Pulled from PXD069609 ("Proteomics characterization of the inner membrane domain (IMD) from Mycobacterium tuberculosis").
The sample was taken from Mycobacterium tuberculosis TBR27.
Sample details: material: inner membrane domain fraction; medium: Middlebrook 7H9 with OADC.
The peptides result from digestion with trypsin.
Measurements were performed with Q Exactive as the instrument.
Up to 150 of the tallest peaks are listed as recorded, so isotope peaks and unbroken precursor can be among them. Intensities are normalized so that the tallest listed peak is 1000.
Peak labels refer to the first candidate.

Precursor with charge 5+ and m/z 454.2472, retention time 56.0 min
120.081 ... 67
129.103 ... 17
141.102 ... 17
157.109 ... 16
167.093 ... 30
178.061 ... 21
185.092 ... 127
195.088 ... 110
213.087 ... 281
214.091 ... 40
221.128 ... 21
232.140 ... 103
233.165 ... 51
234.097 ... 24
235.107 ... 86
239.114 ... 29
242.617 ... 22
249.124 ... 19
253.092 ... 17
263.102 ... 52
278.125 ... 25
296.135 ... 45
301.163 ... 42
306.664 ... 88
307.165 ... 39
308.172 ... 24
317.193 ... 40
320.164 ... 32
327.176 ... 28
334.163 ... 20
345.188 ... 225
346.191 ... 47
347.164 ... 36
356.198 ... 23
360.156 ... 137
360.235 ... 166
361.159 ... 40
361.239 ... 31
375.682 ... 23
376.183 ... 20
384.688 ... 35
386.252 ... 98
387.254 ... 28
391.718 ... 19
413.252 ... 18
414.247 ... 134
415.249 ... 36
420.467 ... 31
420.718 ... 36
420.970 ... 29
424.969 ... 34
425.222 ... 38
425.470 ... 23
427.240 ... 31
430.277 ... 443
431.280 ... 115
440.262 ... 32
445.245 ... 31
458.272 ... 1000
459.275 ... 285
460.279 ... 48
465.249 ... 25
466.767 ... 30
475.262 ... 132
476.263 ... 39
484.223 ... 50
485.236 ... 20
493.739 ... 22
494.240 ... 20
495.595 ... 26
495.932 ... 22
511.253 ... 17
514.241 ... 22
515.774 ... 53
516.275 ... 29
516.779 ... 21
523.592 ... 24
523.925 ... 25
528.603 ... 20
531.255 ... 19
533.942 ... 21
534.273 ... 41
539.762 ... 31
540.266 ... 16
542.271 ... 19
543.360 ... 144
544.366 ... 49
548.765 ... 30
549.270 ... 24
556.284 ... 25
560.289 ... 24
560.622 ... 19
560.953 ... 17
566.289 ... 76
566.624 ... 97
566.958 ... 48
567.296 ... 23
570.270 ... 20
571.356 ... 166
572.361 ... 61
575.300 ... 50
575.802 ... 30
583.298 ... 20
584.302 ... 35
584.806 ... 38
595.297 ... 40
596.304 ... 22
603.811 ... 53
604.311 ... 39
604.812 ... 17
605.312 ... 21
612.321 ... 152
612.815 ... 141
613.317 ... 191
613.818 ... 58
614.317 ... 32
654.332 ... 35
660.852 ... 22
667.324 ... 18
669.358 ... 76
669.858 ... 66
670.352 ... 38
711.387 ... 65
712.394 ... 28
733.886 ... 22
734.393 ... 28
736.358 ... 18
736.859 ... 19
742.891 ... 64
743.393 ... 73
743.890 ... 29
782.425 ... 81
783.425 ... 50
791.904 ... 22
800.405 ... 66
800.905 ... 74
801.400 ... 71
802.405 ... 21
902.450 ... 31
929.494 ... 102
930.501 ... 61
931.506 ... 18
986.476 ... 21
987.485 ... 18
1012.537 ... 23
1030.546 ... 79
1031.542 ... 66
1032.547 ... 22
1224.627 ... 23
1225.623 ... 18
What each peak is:
- 458.272: b4
- 430.277: a4
- 459.275: b4 isotope
- 213.087: internal PD
- 345.188: b3
- 360.235: y3
- 571.356: b5
- 612.321: y5
- 543.360: a5
- 360.156: internal PDF
- 475.262: y4
- 185.092: internal PD-CO
- 431.280: a4 isotope
- 195.088: internal GH
- 929.494: y8
- 566.624: y15+++ isotope
- 306.664: y5++
- 235.107: internal DF-CO
- 782.425: y7
- 1030.546: y9
- 669.358: y12++
- 566.289: y15+++
- 800.905: y14++ isotope
- 743.393: b13++
- 801.400: y14++ 2nd isotope
- 120.081: immonium F
- 669.858: y12++ isotope
- 800.405: y14++
- 1031.542: y9 isotope
- 711.387: y6
- 742.891: y13++
- 930.501: y8 isotope
- 572.361: b5 isotope
- 515.774: y9++
- 603.811: y11-H2O++
- 263.102: internal DF
- 575.300: y10-H2O++
- 783.425: y7 isotope
- 544.366: a5 isotope
- 566.958: y15+++ 2nd isotope
- 460.279: b4 2nd isotope
- 346.191: b3 isotope
- 296.135: internal GHT
- 361.159: internal PDF isotope
- 317.193: a3
- 595.297: y5-NH3
- 214.091: internal PD isotope
- 476.263: y4 isotope
- 307.165: y5++ isotope
- 604.311: y11-H2O++ isotope
- 670.352: y12++ 2nd isotope
- 584.806: y10++ isotope
- 415.249: internal STII
- 584.302: y10++
- 440.262: b4-H2O
- 320.164: internal TFA
- 361.239: y3 isotope
- 575.802: y10-H2O++ isotope
- 167.093: internal GH-CO
- 516.275: y9++ isotope
- 239.114: internal HT
- 743.890: b13++ isotope
- 712.394: y6 isotope
- 734.393: b13-H2O++
- 327.176: b3-H2O
- 495.595: y13+++
- 278.125: internal GHT-H2O
- 465.249: y8++
- 308.172: internal IGH
- 1224.627: y11
- 567.296: y15+++ 3rd isotope
- 356.198: y6++
- 1012.537: y18++
- 660.852: b12-H2O++
- 1032.547: y9 2nd isotope
- 733.886: y13-H2O++
- 495.932: y13+++ isotope
- 596.304: y5-NH3 isotope
- 221.128: b4-NH3++
- 516.779: y9++ 2nd isotope
- 605.312: y11-H2O++ 3rd isotope
- 533.942: y14+++
- 376.183: internal DFI
- 391.718: y7++
- 249.124: internal TF
- 931.506: y8 2nd isotope
- 667.324: internal PDFIGH
- 1225.623: y11 isotope
- 129.103: y1-H2O
- 604.812: y11-H2O++ 2nd isotope
- 253.092: internal HD
Top hit: RSTIIPDFIGHTFAVHDGRK
Probability correct: 0.99
Elemental formula: C102H159N31O28 | Theoretical neutral mass: 2266.1971 Da | Error: +1.1 ppm | Explained intensity: 76% | Bond coverage: 16 of 19 | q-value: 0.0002 | Protein: Small ribosomal subunit protein uS19 (rpsS, P9WH45) | Position in protein: 37-56 | Protein's organism: Mycobacterium tuberculosis | Neutral mass: 2266.200 Da | Order taken from the database: R1-S2, G18-K20